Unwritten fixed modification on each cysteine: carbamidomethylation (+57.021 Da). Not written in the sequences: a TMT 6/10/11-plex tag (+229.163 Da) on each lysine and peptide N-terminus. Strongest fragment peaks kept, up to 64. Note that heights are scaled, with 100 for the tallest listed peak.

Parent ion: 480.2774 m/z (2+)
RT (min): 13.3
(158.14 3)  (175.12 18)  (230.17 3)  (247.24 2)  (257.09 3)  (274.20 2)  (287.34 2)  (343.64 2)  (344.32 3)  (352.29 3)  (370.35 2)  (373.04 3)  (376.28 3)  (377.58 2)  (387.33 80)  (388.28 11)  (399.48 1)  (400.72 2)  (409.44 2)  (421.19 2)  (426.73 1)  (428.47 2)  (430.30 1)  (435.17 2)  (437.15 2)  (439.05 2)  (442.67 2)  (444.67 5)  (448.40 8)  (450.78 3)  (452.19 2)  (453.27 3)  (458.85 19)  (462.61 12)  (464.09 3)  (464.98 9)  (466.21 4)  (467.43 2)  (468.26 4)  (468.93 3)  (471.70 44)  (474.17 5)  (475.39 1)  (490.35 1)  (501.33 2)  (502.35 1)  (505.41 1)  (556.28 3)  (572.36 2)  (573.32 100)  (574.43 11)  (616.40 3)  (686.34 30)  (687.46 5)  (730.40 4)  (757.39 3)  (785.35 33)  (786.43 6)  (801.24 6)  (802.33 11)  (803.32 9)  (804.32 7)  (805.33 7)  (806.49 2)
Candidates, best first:
1. GGDGGVLR | low, 45%
2. GGDGGLVR | very low, 35%
These differ by one swap of neighbours.
Measured neutral mass: 958.540 Da
Explained peaks, taking the likeliest candidate:
ion	m/z
y1-NH3	158.14
y1	175.12
b1	287.34
b2	344.32
y3	387.33
y3 13C	388.28
precursor-H2O²⁺	471.70
b5	573.32
b5 13C	574.43
y6	616.40
b7	785.35
b7 13C	786.43

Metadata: Material from Homo sapiens was analysed. Conditions of this sample: run type: fraction series; material: hiPSC-derived pancreatic endocrine cells and adult pancreatic islets (mixed in TMT pool); extract: basic pH reversed-phase peptide fraction. The protease here was trypsin. Instrument and fragmentation method: Orbitrap Fusion, CID. Expect fragment mass errors of up to 0.5 m/z.